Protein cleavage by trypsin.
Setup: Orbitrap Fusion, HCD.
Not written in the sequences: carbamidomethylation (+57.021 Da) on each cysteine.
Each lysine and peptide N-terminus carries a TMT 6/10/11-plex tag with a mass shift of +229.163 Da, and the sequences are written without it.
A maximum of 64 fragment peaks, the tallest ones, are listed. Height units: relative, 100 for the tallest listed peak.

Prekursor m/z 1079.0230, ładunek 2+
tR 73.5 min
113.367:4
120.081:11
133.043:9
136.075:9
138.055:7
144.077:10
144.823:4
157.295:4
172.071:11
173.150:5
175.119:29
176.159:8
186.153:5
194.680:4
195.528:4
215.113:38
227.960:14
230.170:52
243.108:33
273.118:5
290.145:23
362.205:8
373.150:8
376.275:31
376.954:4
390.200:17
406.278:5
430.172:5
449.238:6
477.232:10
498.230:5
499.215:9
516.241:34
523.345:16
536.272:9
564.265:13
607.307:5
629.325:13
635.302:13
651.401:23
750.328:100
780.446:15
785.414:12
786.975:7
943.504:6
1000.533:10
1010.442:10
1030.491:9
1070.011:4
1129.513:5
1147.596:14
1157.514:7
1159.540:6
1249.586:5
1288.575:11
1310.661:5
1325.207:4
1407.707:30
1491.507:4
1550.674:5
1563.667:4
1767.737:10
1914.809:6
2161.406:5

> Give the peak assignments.
376.275 y1; 523.345 y2; 651.401 y4; 780.446 y5; 943.504 y6; 1000.533 y7; 1147.596 y8; 1310.661 y9; 1407.707 y10; 390.200 b1; 477.232 b2; 564.265 b3; 635.302 b4; 750.328 b5; 1010.442 b7; 1157.514 b8; 1563.667 b12; 362.205 a1; 449.238 a2; 536.272 a3; 607.307 a4; 1129.513 a8; 1070.011 precursor-H2O++; 120.081 immonium F; 133.043 immonium C(cam); 136.075 immonium Y; 230.170 whole tag

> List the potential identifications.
{"CSSADPYFGYEGAFK": "99%"}